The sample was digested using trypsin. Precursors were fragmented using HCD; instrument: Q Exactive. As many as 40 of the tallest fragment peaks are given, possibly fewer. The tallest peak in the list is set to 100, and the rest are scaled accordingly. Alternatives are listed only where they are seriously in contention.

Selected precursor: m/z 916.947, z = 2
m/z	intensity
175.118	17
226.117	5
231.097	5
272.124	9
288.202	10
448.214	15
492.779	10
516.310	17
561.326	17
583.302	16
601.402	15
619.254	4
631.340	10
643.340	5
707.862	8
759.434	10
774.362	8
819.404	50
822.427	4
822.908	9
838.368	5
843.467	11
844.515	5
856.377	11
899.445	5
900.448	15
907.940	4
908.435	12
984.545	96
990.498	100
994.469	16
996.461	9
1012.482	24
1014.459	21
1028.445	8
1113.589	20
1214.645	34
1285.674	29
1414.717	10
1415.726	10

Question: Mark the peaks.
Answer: {"y1 +R": 175.118, "y2 +L": 288.202, "y4 +EV": 516.310, "y5 +D": 631.340, "y6 +K": 759.434, "y8 +PQ": 984.545, "y8++": 492.779, "y9 +E": 1113.589, "y10 +T": 1214.645, "y11 +A": 1285.674, "y11++": 643.340, "y12 +E": 1414.717, "y12++": 707.862, "y14++ +TE": 822.908, "b6": 619.254, "b3-H2O": 272.124, "parent-H2O++": 907.940, "parent-NH3++": 908.435, "PQ internal": 226.117, "TE internal": 231.097, "y12 isotope": 1415.726}

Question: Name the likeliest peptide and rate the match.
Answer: TSTEEATEPQKDEVLR - 99%

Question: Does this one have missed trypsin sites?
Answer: Uncut after K11; total 1.

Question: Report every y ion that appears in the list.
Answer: y1, y2, y4, y5, y6, y8, y9, y10, y11, y12 and y14.

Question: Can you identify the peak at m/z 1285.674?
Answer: The m/z 1285.674 peak is y11, meaning the last 11 residues (ATEPQKDEVLR), charge 1+.